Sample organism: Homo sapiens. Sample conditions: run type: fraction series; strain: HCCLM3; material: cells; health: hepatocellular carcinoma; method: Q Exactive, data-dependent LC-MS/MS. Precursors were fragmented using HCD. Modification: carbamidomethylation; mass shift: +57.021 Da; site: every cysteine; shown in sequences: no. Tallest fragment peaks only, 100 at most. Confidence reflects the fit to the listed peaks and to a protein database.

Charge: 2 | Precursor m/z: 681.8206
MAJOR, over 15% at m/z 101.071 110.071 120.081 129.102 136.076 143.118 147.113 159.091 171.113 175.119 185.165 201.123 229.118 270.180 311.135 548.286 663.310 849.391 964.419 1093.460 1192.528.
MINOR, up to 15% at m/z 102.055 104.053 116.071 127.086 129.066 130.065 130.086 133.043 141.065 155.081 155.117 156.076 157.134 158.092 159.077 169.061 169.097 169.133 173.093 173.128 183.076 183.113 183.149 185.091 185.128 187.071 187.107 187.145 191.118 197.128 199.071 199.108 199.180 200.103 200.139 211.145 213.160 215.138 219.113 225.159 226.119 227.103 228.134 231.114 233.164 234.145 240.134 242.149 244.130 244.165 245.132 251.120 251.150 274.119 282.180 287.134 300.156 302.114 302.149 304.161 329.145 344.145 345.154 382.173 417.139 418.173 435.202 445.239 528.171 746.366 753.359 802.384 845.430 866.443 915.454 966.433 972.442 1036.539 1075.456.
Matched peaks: 175.119 y_1+ +R, 304.161 y_2+ +E, 435.202 y_3+ +M, 548.286 y_4+ +L, 663.310 y_5+ +D, 849.391 y_6+ +W, 964.419 y_7+ +D, 1093.460 y_8+ +E, 1192.528 y_9+ +V, 171.113 b_2+ +GI, 270.180 b_3+ +V, 158.092 y_1-NH3+, 287.134 y_2-NH3+, 418.173 y_3-NH3+, 1075.456 y_8-H2O+, 143.118 a_2+, 185.165 int IV-CO, 201.123 int VE-CO, 213.160 int IV, 229.118 int VE, 245.132 int LM, 274.119 int DW-CO, 302.114 int DW, 344.145 int VED, 417.139 int DWD, 102.055 Imm-E, 104.053 Imm-M, 159.091 Imm-W
Likeliest peptide: GIVEDWDLMER - 99%
Modifications: none | Elemental formula: C59H91N15O20S | Matched intensity: 55% | Source protein: Actin-related protein 3 (ACTR3, P61158) | Residues the ladder does not order: G1-I2